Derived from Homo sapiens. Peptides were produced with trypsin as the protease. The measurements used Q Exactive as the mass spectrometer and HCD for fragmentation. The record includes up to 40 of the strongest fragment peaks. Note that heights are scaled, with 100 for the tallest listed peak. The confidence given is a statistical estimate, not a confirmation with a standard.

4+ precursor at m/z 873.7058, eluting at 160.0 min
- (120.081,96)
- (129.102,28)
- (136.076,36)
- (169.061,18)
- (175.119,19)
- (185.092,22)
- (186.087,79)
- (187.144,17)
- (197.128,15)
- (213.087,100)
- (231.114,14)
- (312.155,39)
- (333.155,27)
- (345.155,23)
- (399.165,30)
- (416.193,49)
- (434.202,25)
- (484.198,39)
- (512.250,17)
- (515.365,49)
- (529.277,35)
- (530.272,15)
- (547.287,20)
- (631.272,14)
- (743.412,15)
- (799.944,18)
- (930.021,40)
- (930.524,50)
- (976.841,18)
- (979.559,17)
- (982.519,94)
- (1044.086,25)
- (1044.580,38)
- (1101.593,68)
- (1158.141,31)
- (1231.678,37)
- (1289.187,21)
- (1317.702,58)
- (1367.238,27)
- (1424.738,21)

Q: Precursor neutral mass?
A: Evaluating 4 × (m/z − 1.00728) gives 3490.794 Da.

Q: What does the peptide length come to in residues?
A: 30 amino acid residues.

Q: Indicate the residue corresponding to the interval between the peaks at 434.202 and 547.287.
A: They sit 113.085 apart, and that matches leucine or isoleucine (L/I) (residue mass 113.084).

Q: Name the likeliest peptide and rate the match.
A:
- ANFTLPDVGDFLDEVLFIELQREEADKLVR (prob. 99%)

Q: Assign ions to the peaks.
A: 213.087 -> int(PD), 120.081 -> imm. F, 982.519 -> y25 3+, 186.087 -> b2, 1101.593 -> y18 2+, 1317.702 -> y22 2+, 930.524 -> y15 2+ iso1, 515.365 -> y4, 416.193 -> b4-H2O, 930.021 -> y15 2+, 312.155 -> int(PDV), 1044.580 -> y17 2+ iso1, 1231.678 -> y20 2+, 529.277 -> b5-H2O, 1158.141 -> y19 2+, 1367.238 -> y23 2+, 333.155 -> b3, 434.202 -> b4, 1044.086 -> y17 2+, 185.092 -> int(PD-CO), 1424.738 -> y24 2+, 1289.187 -> y21 2+, 547.287 -> b5, 175.119 -> y1, 169.061 -> b2-NH3, 799.944 -> y13 2+, 979.559 -> y16 2+, 743.412 -> y12 2+, 631.272 -> int(PDVGDF)

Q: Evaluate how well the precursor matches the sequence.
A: The m/z should be 873.7069 in theory, so the error is -1.2 ppm.

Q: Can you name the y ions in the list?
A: y1, y4, y12, y13, y15, y16, y17, y18, y19, y20, y21, y22, y23, y24 and y25.

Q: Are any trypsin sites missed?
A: Yes: after R22 and K27 (2 in all).

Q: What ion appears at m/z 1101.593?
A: The signal at m/z 1101.593 is annotated y18 2+: the last 18 residues (DEVLFIELQREEADKLVR), charge 2+.